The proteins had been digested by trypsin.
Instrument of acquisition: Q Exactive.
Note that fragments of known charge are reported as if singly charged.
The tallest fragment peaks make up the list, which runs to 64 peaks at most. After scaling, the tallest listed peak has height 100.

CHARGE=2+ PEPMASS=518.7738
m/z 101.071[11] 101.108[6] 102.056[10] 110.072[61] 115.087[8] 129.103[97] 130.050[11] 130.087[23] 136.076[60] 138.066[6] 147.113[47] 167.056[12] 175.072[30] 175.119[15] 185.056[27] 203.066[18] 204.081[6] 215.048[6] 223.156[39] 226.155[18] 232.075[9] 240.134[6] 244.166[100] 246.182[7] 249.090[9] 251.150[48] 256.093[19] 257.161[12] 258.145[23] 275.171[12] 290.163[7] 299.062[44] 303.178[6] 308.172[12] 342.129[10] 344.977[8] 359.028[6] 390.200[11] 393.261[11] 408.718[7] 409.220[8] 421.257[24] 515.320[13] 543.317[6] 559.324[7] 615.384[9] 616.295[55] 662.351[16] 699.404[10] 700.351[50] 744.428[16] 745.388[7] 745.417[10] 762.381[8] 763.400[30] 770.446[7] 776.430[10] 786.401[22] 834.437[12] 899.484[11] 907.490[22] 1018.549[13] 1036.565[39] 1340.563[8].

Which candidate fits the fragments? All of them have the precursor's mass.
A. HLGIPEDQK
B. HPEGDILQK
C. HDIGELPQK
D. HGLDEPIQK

A, peptide HLGIPEDQK. Matched fragment ions of the b and y series: 10 for A, 4 for B, 4 for C and 5 for D.

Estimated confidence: high, 99%
Peak labels:
y1	147.113
y2	275.171
y3	390.200
y5	616.295
y7	786.401
y8	899.484
b2	251.150
b3	308.172
b4	421.257
b7	762.381
y1-H2O	129.103
y1-NH3	130.087
y2-H2O	257.161
y2-NH3	258.145
b3-H2O	290.163
a2	223.156
a4	393.261
internal PED	342.129
Q immonium	101.071
K immonium	101.108
E immonium	102.056
H immonium	110.072